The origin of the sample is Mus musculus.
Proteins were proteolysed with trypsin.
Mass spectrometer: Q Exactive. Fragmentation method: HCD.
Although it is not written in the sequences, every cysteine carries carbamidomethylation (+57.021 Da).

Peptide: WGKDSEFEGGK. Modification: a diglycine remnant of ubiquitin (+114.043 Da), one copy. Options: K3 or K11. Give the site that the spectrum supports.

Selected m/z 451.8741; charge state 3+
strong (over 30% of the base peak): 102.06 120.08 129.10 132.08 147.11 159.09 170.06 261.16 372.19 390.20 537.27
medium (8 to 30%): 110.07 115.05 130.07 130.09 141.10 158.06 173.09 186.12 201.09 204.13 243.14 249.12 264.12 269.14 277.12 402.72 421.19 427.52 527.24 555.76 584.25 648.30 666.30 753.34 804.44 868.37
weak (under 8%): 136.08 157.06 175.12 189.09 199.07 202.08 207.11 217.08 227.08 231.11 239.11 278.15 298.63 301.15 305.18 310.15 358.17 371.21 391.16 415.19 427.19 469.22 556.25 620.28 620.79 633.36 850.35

The answer is K3, corresponding to WGK(+114.04)DSEFEGGK. On the basis of y1 at 147.11, y4 at 390.20 and y5 at 537.27, the site that fits is K3, not K11.

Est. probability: 99%
Identified fragments:
m/z 147.11: y1
m/z 204.13: y2
m/z 261.16: y3
m/z 390.20: y4
m/z 537.27: y5
m/z 269.14: y5^2
m/z 666.30: y6
m/z 753.34: y7
m/z 868.37: y8
m/z 555.76: y9^2
m/z 129.10: y1-18
m/z 130.09: y1-17
m/z 186.12: y2-18
m/z 243.14: y3-18
m/z 372.19: y4-18
m/z 648.30: y6-18
m/z 850.35: y8-18
m/z 469.22: b3-17
m/z 584.25: b4-17
m/z 115.05: internal-GG
m/z 189.09: internal-SE-28
m/z 199.07: internal-SE-18
m/z 217.08: internal-SE
m/z 249.12: internal-EF-28
m/z 277.12: internal-EF
m/z 391.16: internal-FEGG
m/z 415.19: internal-GK(+114.04)D
m/z 102.06: Imm-E
m/z 120.08: Imm-F
m/z 159.09: Imm-W